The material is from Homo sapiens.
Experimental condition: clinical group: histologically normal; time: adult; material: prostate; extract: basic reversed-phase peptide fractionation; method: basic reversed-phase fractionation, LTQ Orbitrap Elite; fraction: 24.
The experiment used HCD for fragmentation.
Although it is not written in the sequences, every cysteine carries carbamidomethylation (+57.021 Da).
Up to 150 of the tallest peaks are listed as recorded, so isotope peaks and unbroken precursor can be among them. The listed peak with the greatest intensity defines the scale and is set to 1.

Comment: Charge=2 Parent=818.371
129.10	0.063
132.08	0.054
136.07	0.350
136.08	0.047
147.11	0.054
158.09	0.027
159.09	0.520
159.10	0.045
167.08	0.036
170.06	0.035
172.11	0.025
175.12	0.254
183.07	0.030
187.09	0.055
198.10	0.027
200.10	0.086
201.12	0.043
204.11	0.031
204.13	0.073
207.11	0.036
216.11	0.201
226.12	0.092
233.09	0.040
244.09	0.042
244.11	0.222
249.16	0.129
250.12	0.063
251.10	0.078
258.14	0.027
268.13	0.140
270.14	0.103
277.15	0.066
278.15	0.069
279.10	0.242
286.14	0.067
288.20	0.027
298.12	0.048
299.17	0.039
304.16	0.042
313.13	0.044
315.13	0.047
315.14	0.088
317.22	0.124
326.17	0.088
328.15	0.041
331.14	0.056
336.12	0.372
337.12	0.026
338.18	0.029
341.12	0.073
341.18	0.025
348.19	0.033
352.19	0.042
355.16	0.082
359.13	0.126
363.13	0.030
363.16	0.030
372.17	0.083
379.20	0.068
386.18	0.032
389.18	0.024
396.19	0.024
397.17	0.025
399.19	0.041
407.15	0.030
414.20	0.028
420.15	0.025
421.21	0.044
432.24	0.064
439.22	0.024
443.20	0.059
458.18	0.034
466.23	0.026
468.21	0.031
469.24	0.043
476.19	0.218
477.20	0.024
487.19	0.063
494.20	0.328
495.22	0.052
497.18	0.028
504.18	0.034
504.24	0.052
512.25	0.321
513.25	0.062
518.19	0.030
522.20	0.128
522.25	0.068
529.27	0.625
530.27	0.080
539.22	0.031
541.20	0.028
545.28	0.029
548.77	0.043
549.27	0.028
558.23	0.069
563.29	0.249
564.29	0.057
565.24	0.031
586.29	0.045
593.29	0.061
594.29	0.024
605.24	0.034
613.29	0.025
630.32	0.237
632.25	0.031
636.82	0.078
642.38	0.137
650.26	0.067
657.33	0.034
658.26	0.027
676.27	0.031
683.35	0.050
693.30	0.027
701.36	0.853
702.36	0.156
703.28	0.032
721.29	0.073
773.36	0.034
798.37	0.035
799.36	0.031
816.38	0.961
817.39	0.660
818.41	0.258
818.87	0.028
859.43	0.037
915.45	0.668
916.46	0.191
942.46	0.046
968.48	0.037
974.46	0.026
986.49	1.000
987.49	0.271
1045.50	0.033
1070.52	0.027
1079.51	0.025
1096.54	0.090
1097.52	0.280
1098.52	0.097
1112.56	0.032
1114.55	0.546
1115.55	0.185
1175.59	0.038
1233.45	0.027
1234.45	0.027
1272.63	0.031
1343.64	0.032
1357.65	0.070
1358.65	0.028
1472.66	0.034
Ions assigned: 175.12 y1 | 304.16 y2 | 529.27 y4 | 630.32 y5 | 701.36 y6 | 816.38 y7 | 915.45 y8 | 986.49 y9 | 1114.55 y10 | 1357.65 y12 | 1472.66 y13 | 279.10 b2 | 336.12 b3 | 522.20 b4 | 650.26 b5 | 721.29 b6 | 158.09 y1-NH3 | 512.25 y4-NH3 | 613.29 y5-NH3 | 683.35 y6-H2O | 798.37 y7-H2O | 799.36 y7-NH3 | 968.48 y9-H2O | 1096.54 y10-H2O | 1097.52 y10-NH3 | 548.77 y10-H2O(2+) | 504.18 b4-H2O | 632.25 b5-H2O | 703.28 b6-H2O | 251.10 a2 | 494.20 a4 | 693.30 a6 | 172.11 internal-QA-CO | 200.10 internal-QA | 216.11 internal-GW-CO | 226.12 internal-PQ | 244.11 internal-GW | 270.14 internal-ATP | 286.14 internal-AVD | 299.17 internal-QAV | 315.14 internal-WQ | 355.16 internal-PQE | 359.13 internal-DGW | 372.17 internal-GWQ | 386.18 internal-WQA | 414.20 internal-QAVD | 443.20 internal-GWQA | 487.19 internal-DGWQ | 136.07 Y immonium | 159.09 W immonium | 337.12 b3 13C | 513.25 y4-NH3 13C | 530.27 y4 13C | 549.27 y10-H2O(2+) 13C | 702.36 y6 13C | 817.39 y7 13C | 916.46 y8 13C | 987.49 y9 13C | 1098.52 y10-NH3 13C | 1115.55 y10 13C | 1358.65 y12 13C
Top candidate: YDGWQAVDATPQER [confident]
Chemical formula: C71H102N20O25
Monoisotopic mass: 1634.7325 Da
Explained intensity: 72%
Protein: Protein-glutamine gamma-glutamyltransferase 4 (TGM4, P49221)
Species: Homo sapiens
Precursor neutral mass: 1634.727 Da
Order not fixed by the main ion series: P11-Q12